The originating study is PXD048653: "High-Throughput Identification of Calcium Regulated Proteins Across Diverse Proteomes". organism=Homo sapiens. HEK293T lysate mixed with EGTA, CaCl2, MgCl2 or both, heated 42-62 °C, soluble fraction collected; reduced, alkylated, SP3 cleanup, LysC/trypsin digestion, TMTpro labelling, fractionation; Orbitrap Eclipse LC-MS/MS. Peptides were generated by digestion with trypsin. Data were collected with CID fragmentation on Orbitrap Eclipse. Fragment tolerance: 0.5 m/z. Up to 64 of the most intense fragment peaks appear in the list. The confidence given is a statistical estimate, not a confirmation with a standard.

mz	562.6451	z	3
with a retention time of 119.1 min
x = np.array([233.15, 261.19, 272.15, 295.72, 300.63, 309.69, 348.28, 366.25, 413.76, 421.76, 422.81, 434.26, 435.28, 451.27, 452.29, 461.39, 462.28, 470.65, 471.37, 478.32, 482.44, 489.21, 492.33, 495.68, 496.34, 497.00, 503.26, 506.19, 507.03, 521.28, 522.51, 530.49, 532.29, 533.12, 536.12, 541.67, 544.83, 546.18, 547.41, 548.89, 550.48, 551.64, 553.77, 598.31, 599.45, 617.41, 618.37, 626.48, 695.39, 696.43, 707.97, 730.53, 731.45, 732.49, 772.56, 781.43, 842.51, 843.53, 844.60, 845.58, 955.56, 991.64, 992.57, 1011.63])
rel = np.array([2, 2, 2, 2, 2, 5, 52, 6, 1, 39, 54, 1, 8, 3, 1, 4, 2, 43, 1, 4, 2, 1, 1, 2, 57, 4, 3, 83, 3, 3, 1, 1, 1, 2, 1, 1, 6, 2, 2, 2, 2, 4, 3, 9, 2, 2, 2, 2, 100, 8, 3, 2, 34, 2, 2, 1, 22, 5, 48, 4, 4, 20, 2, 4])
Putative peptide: [TMTpro]-ESPLLFPYYPR
Estimated confidence: confident
Runners-up: none found
Precursor mass error: -0.9 ppm | Explained intensity: 70% | Source protein: Anaphase-promoting complex subunit 4 (ANAPC4, Q9UJX5) | Organism: Homo sapiens
Ion assignments:
  435.28 y3
  598.31 y4
  695.39 y5
  348.28 y5^2
  842.51 y6
  421.76 y6^2
  955.56 y7
  478.32 y7^2
  521.28 b2
  618.37 b3
  731.45 b4
  844.60 b5
  422.81 b5^2
  991.64 b6
  496.34 b6^2
  544.83 b7^2
  707.97 b9^2
  503.26 b2-H2O
  617.41 b8-H2O^2
  599.45 y4 isotope
  696.43 y5 isotope
  732.49 b4 isotope
  843.53 y6 isotope
  845.58 b5 isotope
  992.57 b6 isotope